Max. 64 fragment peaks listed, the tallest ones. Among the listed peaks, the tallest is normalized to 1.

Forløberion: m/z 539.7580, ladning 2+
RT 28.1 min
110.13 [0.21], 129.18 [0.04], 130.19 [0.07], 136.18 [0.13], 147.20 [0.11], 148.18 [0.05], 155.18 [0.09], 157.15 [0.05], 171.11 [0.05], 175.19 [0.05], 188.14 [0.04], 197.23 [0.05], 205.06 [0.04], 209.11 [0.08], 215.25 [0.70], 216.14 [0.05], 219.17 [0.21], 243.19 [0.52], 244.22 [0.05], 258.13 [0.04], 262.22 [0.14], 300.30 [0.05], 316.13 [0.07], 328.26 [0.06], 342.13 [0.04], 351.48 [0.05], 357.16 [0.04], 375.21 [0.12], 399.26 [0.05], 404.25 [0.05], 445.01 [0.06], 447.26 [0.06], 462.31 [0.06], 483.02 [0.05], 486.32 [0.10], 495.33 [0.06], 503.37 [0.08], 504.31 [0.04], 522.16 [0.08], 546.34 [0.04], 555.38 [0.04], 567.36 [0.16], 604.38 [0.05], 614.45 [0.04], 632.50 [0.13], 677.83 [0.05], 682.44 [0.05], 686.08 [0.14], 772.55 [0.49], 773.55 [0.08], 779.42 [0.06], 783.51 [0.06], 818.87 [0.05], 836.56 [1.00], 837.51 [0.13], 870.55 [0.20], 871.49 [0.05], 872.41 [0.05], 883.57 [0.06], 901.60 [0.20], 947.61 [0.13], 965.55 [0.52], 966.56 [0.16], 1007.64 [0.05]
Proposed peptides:
1. IEGM(+15.99)EQLDK | 99%
Formula: C44H75N11O18S | Monoisotopic mass: 1077.5012 Da | Precursor mass error: +0.2 ppm | Intensity explained: 51% | Bond coverage: 8 of 8 | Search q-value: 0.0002 | Protein: UvrABC system protein A (uvrA, Q46577) | Observed mass: 1077.501 Da | Order not fixed by the main ion series: none
Assignments:
m/z 129.18: y1-H2O
m/z 130.19: y1-NH3
m/z 147.20: y1
m/z 215.25: a2
m/z 243.19: b2
m/z 262.22: y2
m/z 300.30: b3
m/z 375.21: y3
m/z 447.26: b4
m/z 486.32: y4-NH3
m/z 503.37: y4
m/z 614.45: y5-H2O
m/z 632.50: y5
m/z 779.42: y6
m/z 836.56: y7
m/z 837.51: y7 M+1
m/z 965.55: y8
m/z 966.56: y8 M+1

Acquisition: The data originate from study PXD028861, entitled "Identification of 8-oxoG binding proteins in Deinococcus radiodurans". The sample comes from Deinococcus radiodurans R1 = ATCC 13939 = DSM 20539. Sample conditions: strain: R1 (ATCC 13939); material: whole-cell lysate; genotype: wild type; treatment: 8-oxoG-modified RNA bait; medium: TGY; time: harvested at OD600 0.8; extract: RNA affinity pull-down eluate. Proteins were cut into peptides with trypsin. Ion dissociation was performed by HCD. Low-resolution MS/MS; allow 0.5 m/z on fragment masses.